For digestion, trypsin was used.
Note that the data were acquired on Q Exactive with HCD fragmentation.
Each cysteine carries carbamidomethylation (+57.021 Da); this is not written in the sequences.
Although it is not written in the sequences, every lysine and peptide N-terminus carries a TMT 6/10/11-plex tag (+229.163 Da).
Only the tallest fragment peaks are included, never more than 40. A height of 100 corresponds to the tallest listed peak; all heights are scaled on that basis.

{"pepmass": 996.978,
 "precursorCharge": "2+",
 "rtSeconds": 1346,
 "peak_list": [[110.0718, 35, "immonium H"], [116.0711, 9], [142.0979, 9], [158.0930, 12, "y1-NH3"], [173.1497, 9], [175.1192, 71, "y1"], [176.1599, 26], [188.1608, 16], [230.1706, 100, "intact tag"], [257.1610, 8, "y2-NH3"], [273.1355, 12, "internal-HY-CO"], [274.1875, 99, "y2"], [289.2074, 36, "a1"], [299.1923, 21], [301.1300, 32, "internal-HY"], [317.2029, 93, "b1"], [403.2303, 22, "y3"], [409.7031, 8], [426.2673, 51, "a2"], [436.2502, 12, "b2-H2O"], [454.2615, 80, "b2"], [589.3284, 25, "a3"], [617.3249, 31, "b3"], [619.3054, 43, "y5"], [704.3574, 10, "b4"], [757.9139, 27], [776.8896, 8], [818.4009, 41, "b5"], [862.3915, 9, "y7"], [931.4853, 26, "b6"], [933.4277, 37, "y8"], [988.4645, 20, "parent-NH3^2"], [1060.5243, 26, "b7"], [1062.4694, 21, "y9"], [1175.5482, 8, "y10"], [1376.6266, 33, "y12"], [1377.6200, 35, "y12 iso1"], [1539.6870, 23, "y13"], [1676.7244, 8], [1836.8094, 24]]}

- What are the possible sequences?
  1) SHYSNIEANESEEVR - 0.99

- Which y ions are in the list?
  y1, y2, y3, y5, y7, y8, y9, y10, y12 and y13.

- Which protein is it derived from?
  Calpain small subunit 1 (Capns1, O88456), residues 85 to 99.

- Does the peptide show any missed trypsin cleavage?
  No site was missed.